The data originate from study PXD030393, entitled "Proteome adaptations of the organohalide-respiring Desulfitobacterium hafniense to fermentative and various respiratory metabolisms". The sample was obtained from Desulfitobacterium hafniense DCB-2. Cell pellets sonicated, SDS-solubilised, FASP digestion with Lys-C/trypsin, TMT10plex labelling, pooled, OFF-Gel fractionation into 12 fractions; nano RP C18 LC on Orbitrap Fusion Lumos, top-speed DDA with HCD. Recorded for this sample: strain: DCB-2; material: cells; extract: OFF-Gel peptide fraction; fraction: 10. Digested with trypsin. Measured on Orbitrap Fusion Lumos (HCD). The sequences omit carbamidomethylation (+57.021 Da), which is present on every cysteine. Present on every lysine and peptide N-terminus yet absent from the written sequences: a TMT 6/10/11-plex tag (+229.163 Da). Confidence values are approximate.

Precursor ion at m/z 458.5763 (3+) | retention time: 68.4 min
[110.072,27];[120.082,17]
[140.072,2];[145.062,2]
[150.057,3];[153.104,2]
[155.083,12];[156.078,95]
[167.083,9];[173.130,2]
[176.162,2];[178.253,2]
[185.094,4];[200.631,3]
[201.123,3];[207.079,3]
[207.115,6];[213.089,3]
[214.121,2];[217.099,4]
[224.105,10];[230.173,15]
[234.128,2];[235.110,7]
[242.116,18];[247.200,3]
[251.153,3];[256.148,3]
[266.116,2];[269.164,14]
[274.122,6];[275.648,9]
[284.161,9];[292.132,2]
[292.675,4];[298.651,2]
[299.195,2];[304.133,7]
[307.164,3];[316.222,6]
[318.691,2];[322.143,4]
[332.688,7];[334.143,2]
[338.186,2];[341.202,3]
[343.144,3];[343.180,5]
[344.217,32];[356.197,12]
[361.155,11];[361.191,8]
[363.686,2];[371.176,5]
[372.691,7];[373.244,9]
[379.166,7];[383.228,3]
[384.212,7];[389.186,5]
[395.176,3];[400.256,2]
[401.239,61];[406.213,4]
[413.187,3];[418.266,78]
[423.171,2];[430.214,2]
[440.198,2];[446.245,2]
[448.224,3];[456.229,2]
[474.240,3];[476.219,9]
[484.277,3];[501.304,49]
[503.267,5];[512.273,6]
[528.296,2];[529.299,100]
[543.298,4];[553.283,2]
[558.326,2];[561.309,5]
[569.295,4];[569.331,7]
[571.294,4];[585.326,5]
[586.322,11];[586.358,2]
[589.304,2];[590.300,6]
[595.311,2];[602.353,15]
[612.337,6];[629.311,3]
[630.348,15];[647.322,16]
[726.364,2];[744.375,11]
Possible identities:
- NGQTPGSFSIH, 0.99
Modified residues: only the fixed ones
Molecular formula: C57[13C]4H93N16[15N]O19
Calculated mass: 1372.6938 Da
Share of listed intensity explained: 70%
Bonds covered: 10 of 10
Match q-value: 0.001
Protein: Trigger factor domain protein (Dhaf_0732, B8FW10)
Residues: 301-311
Species: Desulfitobacterium hafniense
Measured neutral mass: 1372.707 Da
Peak annotations:
* 110.072 = imm. H
* 120.082 = imm. F
* 145.062 = int. GS
* 155.083 = int. PG
* 156.078 = y1
* 173.130 = int. SI-CO
* 201.123 = int. SI
* 207.115 = int. SF-CO
* 217.099 = int. SF-H2O
* 224.105 = int. PGS-H2O
* 230.173 = tag ion
* 235.110 = int. SF
* 242.116 = int. PGS
* 251.153 = y2-H2O
* 269.164 = y2
* 274.122 = int. GSF-H2O
* 292.132 = int. GSF
* 304.133 = int. SFS-H2O
* 316.222 = a1
* 322.143 = int. SFS
* 338.186 = y3-H2O
* 344.217 = b1
* 356.197 = y3
* 363.686 = y7-H2O^2
* 372.691 = y7^2
* 373.244 = a2
* 379.166 = int. GSFS
* 383.228 = b2-H2O
* 384.212 = b2-NH3
* 389.186 = int. PGSF
* 401.239 = b2
* 476.219 = int. PGSFS
* 501.304 = a3
* 503.267 = y4
* 512.273 = b3-NH3
* 529.299 = b3
* 589.304 = int. PGSFSI
* 590.300 = y5
* 602.353 = a4
* 612.337 = b4-H2O
* 629.311 = y6-H2O
* 630.348 = b4
* 647.322 = y6
* 726.364 = y7-H2O
* 744.375 = y7